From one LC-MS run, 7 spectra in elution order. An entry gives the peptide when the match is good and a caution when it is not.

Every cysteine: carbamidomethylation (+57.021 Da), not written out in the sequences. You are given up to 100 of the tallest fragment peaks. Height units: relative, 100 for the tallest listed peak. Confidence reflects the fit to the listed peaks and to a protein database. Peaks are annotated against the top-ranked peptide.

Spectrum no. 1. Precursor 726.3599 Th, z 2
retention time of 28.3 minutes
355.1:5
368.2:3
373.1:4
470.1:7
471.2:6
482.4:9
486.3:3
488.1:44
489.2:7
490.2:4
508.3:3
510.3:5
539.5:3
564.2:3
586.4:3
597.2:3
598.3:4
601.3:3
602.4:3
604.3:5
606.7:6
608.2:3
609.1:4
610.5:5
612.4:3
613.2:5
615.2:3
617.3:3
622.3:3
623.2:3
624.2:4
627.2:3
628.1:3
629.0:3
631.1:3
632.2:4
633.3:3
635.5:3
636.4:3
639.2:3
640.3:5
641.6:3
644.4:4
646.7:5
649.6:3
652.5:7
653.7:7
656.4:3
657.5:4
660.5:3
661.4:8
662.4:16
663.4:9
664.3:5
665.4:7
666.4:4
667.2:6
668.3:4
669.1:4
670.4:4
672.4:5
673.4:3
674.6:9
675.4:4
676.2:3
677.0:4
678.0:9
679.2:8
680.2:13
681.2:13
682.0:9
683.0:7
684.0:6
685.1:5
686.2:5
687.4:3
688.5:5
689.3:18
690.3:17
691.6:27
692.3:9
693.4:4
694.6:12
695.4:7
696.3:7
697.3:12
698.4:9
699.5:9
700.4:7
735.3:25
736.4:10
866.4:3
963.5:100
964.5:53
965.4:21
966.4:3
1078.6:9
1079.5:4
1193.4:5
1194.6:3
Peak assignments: {"y4": 510.3, "y6": 735.3, "y7": 866.4, "y8": 963.5, "y8 2+": 482.4, "y9": 1078.6, "b4": 488.1, "b4-H2O": 470.1, "b4 iso1": 489.2, "y6 iso1": 736.4, "y8 iso1": 964.5, "y9 iso1": 1079.5}
Shortlist:
1. KEDDPMPQHVVR at M+1, probability 98%
Modifications: none
Chemical formula: C61H99N19O20S
Calculated monoisotopic mass: 1449.7034 Da
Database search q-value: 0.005
Taxon: Trypanosoma cruzi
Measured neutral mass: 1450.705 Da (M+1 peak)

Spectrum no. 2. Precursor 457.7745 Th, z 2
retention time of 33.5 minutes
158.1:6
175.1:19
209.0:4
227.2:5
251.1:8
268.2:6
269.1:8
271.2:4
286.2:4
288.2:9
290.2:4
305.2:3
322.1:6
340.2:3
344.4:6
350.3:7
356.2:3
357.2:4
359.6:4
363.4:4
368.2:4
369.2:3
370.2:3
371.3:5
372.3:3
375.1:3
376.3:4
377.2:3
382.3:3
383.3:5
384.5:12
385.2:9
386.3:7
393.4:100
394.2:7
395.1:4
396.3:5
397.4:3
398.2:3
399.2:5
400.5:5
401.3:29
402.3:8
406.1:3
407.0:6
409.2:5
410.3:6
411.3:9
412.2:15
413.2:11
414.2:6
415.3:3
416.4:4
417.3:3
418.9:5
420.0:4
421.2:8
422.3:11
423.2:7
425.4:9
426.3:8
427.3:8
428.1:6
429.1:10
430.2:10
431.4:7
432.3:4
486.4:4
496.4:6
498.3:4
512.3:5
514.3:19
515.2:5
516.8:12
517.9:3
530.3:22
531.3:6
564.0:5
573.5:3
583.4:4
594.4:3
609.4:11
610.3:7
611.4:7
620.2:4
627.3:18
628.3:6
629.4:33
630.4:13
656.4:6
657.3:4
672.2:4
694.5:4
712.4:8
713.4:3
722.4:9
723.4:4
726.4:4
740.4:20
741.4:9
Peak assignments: {"y1": 175.1, "y2": 288.2, "y3": 401.3, "y4": 530.3, "y5": 629.4, "y6 2+": 393.4, "b2": 286.2, "b3": 385.2, "b4": 514.3, "b5": 627.3, "b6": 740.4, "y1-NH3": 158.1, "y2-NH3": 271.2, "y3-H2O": 383.3, "y4-H2O": 512.3, "y5-H2O": 611.4, "b2-H2O": 268.2, "b2-NH3": 269.1, "b3-NH3": 368.2, "b5-H2O": 609.4, "b6-H2O": 722.4, "a3": 357.2, "y3 iso1": 402.3, "b4 iso1": 515.2, "y4 iso1": 531.3, "b5 iso1": 628.3, "y5 iso1": 630.4, "b6 iso1": 741.4}
Shortlist:
1. ERVELLR, probability 90%
Modifications: none
Chemical formula: C39H71N13O12
Calculated monoisotopic mass: 913.5345 Da
Precursor mass error: -0.1 ppm
Measured neutral mass: 913.534 Da

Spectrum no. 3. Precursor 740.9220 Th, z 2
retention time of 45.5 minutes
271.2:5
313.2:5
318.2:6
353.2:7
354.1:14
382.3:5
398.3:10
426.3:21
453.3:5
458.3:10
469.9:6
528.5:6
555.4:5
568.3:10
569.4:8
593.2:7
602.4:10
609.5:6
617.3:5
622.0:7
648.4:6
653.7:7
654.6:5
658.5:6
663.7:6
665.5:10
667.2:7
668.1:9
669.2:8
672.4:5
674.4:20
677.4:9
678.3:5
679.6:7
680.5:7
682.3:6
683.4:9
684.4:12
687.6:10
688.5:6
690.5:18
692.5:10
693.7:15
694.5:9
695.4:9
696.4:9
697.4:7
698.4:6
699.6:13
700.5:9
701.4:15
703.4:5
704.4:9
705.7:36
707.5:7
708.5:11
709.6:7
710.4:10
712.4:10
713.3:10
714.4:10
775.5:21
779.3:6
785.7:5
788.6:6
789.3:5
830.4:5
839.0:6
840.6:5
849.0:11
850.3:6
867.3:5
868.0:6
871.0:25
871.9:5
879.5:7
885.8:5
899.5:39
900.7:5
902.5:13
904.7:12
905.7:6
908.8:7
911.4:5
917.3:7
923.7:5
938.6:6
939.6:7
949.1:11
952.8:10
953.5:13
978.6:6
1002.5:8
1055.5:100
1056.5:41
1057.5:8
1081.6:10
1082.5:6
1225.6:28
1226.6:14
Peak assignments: {"y5": 602.4, "y6": 701.4, "y7": 830.4, "y9": 1055.5, "y11": 1225.6, "y12 2+": 677.4, "b3": 313.2, "b4": 426.3, "b8": 879.5, "b9": 978.6, "y6-H2O": 683.4, "y6-NH3": 684.4, "a4": 398.3, "y9 iso1": 1056.5, "y11 iso1": 1226.6}
Shortlist:
1. [Delta:H(2)C(2)]-TKGLPQEVVEQVK, probability 85%
Modifications: an acetaldehyde adduct on the N-terminus
Calculated monoisotopic mass: 1479.8297 Da
Precursor mass error: -0.2 ppm
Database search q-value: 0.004
Taxon: Trypanosoma cruzi
Measured neutral mass: 1479.829 Da

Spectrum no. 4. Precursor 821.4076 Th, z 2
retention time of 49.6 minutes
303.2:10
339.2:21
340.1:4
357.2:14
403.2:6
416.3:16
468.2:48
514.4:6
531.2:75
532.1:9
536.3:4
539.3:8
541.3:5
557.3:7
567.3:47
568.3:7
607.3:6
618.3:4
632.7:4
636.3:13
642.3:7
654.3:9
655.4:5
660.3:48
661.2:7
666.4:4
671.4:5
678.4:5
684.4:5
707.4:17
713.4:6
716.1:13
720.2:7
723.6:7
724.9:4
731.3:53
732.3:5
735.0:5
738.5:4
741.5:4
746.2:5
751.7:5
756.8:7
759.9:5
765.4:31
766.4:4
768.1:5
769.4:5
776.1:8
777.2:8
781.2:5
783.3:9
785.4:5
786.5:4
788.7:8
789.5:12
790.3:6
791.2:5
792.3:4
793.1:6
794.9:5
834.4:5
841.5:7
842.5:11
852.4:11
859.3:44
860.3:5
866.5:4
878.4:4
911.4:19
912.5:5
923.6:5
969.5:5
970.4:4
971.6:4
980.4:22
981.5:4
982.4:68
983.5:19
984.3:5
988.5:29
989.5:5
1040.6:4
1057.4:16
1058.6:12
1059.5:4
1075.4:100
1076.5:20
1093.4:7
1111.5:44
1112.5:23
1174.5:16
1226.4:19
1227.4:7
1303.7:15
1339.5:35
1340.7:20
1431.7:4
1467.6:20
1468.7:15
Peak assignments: {"y2": 303.2, "y3": 416.3, "y4": 531.2, "y5": 660.3, "y6": 731.3, "y7": 859.3, "y8": 988.5, "y9": 1075.4, "y10": 1174.5, "y11": 1303.7, "y12": 1431.7, "b3": 339.2, "b4": 468.2, "b5": 567.3, "b6": 654.3, "b7": 783.3, "b8": 911.4, "b9": 982.4, "b10": 1111.5, "b11": 1226.4, "b12": 1339.5, "b13": 1467.6, "y5-H2O": 642.3, "y6-H2O": 713.4, "y9-H2O": 1057.4, "y12-H2O 2+": 707.4, "b6-H2O": 636.3, "b7-H2O": 765.4, "b10-H2O": 1093.4, "a5": 539.3, "y4 iso1": 532.1, "b5 iso1": 568.3, "b6 iso1": 655.4, "y5 iso1": 661.2, "y6 iso1": 732.3, "y7 iso1": 860.3, "b8 iso1": 912.5, "b9 iso1": 983.5, "y8 iso1": 989.5, "y9-H2O iso1": 1058.6, "y9 iso1": 1076.5, "b10 iso1": 1112.5, "b11 iso1": 1227.4, "b12 iso1": 1340.7, "b13 iso1": 1468.7}
Shortlist:
1. [Delta:H(2)C(2)]-ALQEVSEQAEDLQR, probability 90%
Modifications: an acetaldehyde adduct on the N-terminus
Calculated monoisotopic mass: 1640.8006 Da
Precursor mass error: +0.0 ppm
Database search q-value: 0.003
Taxon: Trypanosoma cruzi
Measured neutral mass: 1640.801 Da

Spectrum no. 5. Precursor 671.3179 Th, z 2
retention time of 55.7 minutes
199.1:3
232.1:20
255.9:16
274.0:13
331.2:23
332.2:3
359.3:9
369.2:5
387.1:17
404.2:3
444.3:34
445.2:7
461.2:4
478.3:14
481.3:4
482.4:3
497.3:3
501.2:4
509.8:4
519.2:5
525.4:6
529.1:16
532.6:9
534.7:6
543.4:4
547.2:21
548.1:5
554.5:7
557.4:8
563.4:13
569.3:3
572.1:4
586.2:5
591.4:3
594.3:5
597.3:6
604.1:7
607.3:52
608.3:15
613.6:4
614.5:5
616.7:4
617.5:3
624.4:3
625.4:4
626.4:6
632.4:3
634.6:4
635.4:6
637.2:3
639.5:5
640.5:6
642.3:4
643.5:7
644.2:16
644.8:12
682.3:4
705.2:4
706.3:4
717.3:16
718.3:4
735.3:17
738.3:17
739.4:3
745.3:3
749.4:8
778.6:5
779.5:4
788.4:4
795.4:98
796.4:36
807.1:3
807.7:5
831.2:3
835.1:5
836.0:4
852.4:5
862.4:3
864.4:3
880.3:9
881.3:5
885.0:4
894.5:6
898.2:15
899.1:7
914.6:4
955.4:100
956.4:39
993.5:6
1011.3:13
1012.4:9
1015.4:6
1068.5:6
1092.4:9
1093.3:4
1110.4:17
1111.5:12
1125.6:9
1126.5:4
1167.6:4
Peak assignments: {"y2": 232.1, "y3": 331.2, "y4": 444.3, "y5": 607.3, "y6": 738.3, "y7": 795.4, "y8": 955.4, "y8 2+": 478.3, "y9": 1068.5, "y10": 1125.6, "y10 2+": 563.4, "b3": 274.0, "b4": 387.1, "b5": 547.2, "b6": 604.1, "b7": 735.3, "b8": 898.2, "b9": 1011.3, "b10": 1110.4, "b11": 1167.6, "b2-H2O": 199.1, "b3-H2O": 255.9, "b4-H2O": 369.2, "b5-H2O": 529.1, "b6-H2O": 586.2, "b7-H2O": 717.3, "b8-H2O": 880.3, "b10-H2O": 1092.4, "a5": 519.2, "y4 iso1": 445.2, "b5 iso1": 548.1, "y5 iso1": 608.3, "b7-H2O iso1": 718.3, "y6 iso1": 739.4, "y7 iso1": 796.4, "b8-H2O iso1": 881.3, "b8 iso1": 899.1, "y8 iso1": 956.4, "b9 iso1": 1012.4, "b10-H2O iso1": 1093.3, "b10 iso1": 1111.5, "y10 iso1": 1126.5}
Shortlist:
1. DTGLCGMYIVGR, probability 99%
Modifications: only the fixed ones
Chemical formula: C56H92N16O18S2
Calculated monoisotopic mass: 1340.6217 Da
Precursor mass error: -0.3 ppm
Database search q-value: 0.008
Taxon: Trypanosoma cruzi
Measured neutral mass: 1340.621 Da

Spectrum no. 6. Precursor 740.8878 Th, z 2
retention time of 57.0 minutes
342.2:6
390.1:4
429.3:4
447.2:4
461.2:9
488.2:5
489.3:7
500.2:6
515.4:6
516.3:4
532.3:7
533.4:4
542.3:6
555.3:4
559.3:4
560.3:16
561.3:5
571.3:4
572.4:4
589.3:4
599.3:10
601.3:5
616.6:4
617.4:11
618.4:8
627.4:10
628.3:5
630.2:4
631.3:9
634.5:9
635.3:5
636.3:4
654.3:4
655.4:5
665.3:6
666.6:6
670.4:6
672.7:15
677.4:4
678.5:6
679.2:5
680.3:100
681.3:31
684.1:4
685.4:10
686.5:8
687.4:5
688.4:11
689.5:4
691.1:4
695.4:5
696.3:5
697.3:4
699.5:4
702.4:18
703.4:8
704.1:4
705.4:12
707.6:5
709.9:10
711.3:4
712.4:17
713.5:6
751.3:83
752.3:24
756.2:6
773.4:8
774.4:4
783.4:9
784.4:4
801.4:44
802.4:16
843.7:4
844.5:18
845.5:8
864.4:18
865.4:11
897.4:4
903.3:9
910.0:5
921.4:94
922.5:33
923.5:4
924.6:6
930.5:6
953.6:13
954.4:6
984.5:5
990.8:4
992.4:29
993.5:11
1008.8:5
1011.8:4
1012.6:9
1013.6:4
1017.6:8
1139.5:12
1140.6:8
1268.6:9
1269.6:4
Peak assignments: {"y6": 680.3, "y7": 751.3, "y8": 864.4, "y9": 921.4, "y10": 992.4, "y11": 1139.5, "y12": 1268.6, "b3": 342.2, "b4": 489.3, "b5": 560.3, "b6": 617.4, "b8": 801.4, "b5-H2O": 542.3, "b6-H2O": 599.3, "b7-H2O": 712.4, "b8-H2O": 783.4, "a5": 532.3, "a6": 589.3, "a7": 702.4, "a8": 773.4, "a4 or y9 2+": 461.2, "b5 iso1": 561.3, "y6 iso1": 681.3, "b7-H2O iso1": 713.5, "y7 iso1": 752.3, "b8-H2O iso1": 784.4, "b8 iso1": 802.4, "y8 iso1": 865.4, "y9 iso1": 922.5, "y10 iso1": 993.5, "y11 iso1": 1140.6, "y12 iso1": 1269.6}
Shortlist:
1. VLEFAGLAPS[Formyl]GTYK, probability 70%
2. VLEFAGLAPSGT[Formyl]YK, probability 15%
Same sequence; the site is what is uncertain.
Taxon: Trypanosoma cruzi
Measured neutral mass: 1479.761 Da

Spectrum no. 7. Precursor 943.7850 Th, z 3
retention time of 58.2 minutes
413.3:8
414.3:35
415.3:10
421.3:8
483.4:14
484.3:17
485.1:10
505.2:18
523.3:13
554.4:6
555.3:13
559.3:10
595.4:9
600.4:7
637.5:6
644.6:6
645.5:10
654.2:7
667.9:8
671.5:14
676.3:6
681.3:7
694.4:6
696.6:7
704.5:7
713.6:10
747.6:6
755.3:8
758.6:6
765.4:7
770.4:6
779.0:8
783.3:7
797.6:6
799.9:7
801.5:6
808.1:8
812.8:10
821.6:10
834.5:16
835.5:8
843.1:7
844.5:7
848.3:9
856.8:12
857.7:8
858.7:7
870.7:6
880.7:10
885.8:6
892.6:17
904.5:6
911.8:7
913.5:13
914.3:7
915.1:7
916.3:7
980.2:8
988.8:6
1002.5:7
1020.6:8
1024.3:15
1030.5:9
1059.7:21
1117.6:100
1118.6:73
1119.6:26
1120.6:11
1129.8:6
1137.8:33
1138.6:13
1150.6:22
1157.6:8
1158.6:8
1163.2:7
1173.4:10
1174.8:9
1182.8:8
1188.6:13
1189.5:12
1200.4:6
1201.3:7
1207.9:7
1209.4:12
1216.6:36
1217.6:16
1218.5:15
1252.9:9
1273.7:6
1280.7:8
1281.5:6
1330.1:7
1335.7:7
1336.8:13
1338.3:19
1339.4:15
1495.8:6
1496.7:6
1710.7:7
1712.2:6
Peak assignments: {"y4": 414.3, "y6": 600.4, "y7": 671.5, "y8": 834.5, "y9": 1020.6, "y10": 1117.6, "y10 2+": 559.3, "y12": 1335.7, "y13": 1495.8, "y18 2+": 1024.3, "y19 2+": 1059.7, "y21 2+": 1137.8, "y22 2+": 1173.4, "y23 2+": 1216.6, "y25 2+": 1280.7, "y26 2+": 1338.3, "y26 3+": 892.6, "b10": 783.3, "b15 2+": 667.9, "b17 2+": 821.6, "b18 2+": 856.8, "y9-H2O": 1002.5, "b9-H2O": 694.4, "b10-H2O": 765.4, "y11 or b14-H2O": 1188.6, "y4 iso1": 415.3, "y8 iso1": 835.5, "y10 iso1": 1118.6, "y13 iso1": 1496.7}
Shortlist:
1. GPN[Deamidated]GASAGVAAQHSQCFAPWYASVPGLK, probability 90%
2. GPNGASAGVAAQ[Deamidated]HSQCFAPWYASVPGLK, probability 5%
Same sequence; the site is what is uncertain.
Modifications: deamidation on N3
Chemical formula: C126H185N35O38S
Calculated monoisotopic mass: 2828.3340 Da
Precursor mass error: -0.3 ppm
Taxon: Trypanosoma cruzi
Measured neutral mass: 2828.333 Da

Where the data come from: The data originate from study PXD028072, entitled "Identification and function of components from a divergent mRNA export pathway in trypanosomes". Species: Trypanosoma cruzi Dm28c. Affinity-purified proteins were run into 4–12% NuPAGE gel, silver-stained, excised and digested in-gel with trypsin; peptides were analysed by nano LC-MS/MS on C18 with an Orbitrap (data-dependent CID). Conditions of this sample: strain: Dm28c; genotype: wild type. The sample was digested using trypsin. The measurements were made on LTQ Orbitrap XL ETD. Expect fragment mass errors of up to 0.5 m/z.